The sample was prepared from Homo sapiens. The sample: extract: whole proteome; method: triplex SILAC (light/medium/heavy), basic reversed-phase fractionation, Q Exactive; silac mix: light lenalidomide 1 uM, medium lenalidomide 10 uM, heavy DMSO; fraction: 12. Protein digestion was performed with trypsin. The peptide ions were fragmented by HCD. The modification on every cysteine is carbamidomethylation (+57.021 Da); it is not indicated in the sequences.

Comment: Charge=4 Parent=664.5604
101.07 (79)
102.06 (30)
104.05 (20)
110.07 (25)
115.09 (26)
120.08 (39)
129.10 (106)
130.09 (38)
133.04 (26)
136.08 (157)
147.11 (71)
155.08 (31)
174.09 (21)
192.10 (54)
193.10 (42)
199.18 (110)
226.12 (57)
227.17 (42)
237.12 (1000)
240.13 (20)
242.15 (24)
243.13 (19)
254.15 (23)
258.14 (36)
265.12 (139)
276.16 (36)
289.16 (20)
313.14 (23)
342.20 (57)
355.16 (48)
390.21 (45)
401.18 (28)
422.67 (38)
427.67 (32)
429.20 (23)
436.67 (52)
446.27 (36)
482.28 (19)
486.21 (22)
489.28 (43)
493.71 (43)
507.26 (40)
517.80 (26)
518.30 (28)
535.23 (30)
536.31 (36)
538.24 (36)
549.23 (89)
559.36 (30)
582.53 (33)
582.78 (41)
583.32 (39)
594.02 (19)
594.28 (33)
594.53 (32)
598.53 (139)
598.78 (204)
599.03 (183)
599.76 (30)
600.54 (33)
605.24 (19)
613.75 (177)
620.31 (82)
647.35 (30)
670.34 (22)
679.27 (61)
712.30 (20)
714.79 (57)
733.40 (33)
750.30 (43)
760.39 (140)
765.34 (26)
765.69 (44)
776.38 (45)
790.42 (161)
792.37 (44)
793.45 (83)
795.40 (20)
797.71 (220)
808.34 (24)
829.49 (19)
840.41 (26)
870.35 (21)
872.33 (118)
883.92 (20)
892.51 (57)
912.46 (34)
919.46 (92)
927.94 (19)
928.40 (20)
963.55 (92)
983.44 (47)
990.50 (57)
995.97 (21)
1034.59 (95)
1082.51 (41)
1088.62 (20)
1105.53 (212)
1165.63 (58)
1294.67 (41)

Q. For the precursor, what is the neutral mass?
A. 2654.212 Da, the result of (m/z minus 1.00728) times 4.

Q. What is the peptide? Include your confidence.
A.
1. TYPGVM[+15.9949]HSSCPQEMAAVKEFLEK (99%)

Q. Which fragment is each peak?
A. immonium Q (101.07) | immonium E (102.06) | immonium M (104.05) | immonium H (110.07) | immonium F (120.08) | y1-H2O (129.10) | y1-NH3 (130.09) | immonium C(cam) (133.04) | immonium Y (136.08) | y1 (147.11) | internal PG (155.08) | internal PQ (226.12) | a2 (237.12) | internal AAV (242.15) | internal LE (243.13) | internal PGV (254.15) | y2-H2O (258.14) | b2 (265.12) | y2 (276.16) | internal PQE (355.16) | b4-H2O (401.18) | y8++ (482.28) | y13+++ (507.26) | y9++ (517.80) | y4-H2O (518.30) | y4 (536.31) | internal PGVM[+15.9949]H (538.24) | y10++ (583.32) | y21++++ (598.53) | y21++++ iso1 (598.78) | y21++++ iso2 (599.03) | y5-H2O (647.35) | y13++ (760.39) | y6 (793.45) | y21+++ (797.71) | y14++ (840.41) | y15++ (883.92) | y7 (892.51) | y8 (963.55) | y17++ (995.97) | y9 (1034.59) | y10 (1165.63) | y11 (1294.67)